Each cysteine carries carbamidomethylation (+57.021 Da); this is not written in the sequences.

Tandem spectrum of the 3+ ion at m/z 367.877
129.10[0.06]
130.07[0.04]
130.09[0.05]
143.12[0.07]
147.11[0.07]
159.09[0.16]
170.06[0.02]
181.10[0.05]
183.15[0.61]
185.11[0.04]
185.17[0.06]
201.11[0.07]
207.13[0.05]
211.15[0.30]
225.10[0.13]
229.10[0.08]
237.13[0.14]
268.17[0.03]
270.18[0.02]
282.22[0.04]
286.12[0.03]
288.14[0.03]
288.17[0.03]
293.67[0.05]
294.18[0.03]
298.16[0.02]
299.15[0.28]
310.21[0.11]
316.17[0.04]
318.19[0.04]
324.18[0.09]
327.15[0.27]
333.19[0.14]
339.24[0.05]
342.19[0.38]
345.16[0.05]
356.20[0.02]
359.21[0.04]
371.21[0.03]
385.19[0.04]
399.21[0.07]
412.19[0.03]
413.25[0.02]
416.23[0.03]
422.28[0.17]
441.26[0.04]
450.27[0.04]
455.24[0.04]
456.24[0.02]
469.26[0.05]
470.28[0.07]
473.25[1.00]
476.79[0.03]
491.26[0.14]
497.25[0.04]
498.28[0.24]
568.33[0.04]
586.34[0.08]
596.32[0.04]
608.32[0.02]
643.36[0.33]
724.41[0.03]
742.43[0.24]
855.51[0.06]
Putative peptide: MPIVGLGTWK (99%)
Formula: C52H84N12O12S; Protein match: Aldo-keto reductase family 1 member B10 (AKR1B10, O60218); Position in protein: 13-22; Taxon: Homo sapiens
Fragment assignments: y1-H2O at 129.10 | y1-NH3 at 130.09 | y1 at 147.11 | imm(W) at 159.09 | internal PI-CO at 183.15 | a2 at 201.11 | internal PI at 211.15 | b2 at 229.10 | y4-H2O 2+ at 237.13 | internal IVG at 270.18 | internal TW at 288.14 | y5-H2O 2+ at 293.67 | internal PIV at 310.21 | y2-NH3 at 316.17 | b3-H2O at 324.18 | internal GTW-H2O at 327.15 | y2 at 333.19 | b3 at 342.19 | internal GTW at 345.16 | y3-H2O at 416.23 | b4 at 441.26 | a5 at 470.28 | y4-H2O at 473.25 | y9-H2O 2+ at 476.79 | y4 at 491.26 | b5 at 498.28 | y5-H2O at 586.34 | y6-H2O at 643.36 | y7-H2O at 742.43 | y8-H2O at 855.51

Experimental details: The analysed material came from Homo sapiens. Proteins were cut into peptides with trypsin. Peptides were fragmented with HCD.